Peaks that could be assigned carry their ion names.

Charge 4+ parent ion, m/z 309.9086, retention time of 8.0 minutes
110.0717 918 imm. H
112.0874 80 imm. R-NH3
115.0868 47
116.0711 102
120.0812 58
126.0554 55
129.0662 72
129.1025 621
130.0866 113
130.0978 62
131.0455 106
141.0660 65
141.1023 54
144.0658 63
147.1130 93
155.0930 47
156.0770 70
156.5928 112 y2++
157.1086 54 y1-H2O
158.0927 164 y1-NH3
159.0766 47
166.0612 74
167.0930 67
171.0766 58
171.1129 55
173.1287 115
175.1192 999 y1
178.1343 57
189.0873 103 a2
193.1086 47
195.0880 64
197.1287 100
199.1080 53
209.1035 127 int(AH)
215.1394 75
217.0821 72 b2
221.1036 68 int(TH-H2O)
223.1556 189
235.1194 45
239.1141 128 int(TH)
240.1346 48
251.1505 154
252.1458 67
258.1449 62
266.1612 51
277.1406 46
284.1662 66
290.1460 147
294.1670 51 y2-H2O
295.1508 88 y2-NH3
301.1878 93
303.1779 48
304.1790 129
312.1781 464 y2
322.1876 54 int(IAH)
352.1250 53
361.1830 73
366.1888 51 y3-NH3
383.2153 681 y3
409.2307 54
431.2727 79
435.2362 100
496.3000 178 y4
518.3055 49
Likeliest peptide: DTHK[Carbamyl]SEIAHR, 0.20; or [Carbamyl]-DTHKSEIAHR, 0.15; or something else, 0.65
The fragments leave the site open.
Neutral mass: 1235.605 Da

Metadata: This one is from Mus musculus. Sample details: strain: C57BL/6J; material: isolated lung alveolar type 2 cells; genotype: Sftpc I73T knock-in with Emc3 deletion in AT2 cells (I73T/CreERT;Emc3 flox/flox). The enzyme used for digestion was trypsin. Tandem mass spectra were obtained on Q Exactive HF by means of HCD fragmentation.